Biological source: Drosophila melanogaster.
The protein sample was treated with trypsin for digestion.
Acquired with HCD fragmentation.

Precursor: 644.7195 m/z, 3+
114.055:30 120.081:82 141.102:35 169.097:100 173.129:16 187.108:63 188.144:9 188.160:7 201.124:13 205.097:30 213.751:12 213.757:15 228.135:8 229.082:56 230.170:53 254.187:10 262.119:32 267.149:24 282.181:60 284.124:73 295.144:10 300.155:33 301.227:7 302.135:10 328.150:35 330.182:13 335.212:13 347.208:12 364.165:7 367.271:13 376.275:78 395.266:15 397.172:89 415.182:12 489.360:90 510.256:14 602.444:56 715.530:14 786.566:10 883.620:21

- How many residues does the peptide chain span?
  It contains 16 residues.

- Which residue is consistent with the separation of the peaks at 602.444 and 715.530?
  Difference 113.086, in line with leucine or isoleucine (L/I) (residue mass 113.084).

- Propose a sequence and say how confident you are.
  [Acetyl]-ADVSLFFGGLPAILLK[TMT6plex]
P(correct): 0.99
Not ruled out: none

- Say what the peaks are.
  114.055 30 b1
120.081 82 immonium F
141.102 35 internal PA-CO
169.097 100 internal PA
173.129 16 internal SL-CO
187.108 63 internal VS
188.144 9 n/a
188.160 7 n/a
201.124 13 internal SL
205.097 30 internal FG
213.751 12 n/a
213.757 15 n/a
228.135 8 internal GGL
229.082 56 b2
230.170 53 whole tag
254.187 10 n/a
262.119 32 internal FGG
267.149 24 internal FF-CO
282.181 60 internal LPA
284.124 73 internal DVS-H2O
295.144 10 internal FF
300.155 33 a3
301.227 7 n/a
302.135 10 internal DVS
328.150 35 b3
330.182 13 n/a
335.212 13 n/a
347.208 12 n/a
364.165 7 n/a
367.271 13 n/a
376.275 78 y1
395.266 15 internal LPAI
397.172 89 b4-H2O
415.182 12 b4
489.360 90 y2
510.256 14 b5-H2O
602.444 56 y3
715.530 14 y4
786.566 10 y5
883.620 21 y6

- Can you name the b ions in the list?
  b1, b2, b3 and b4.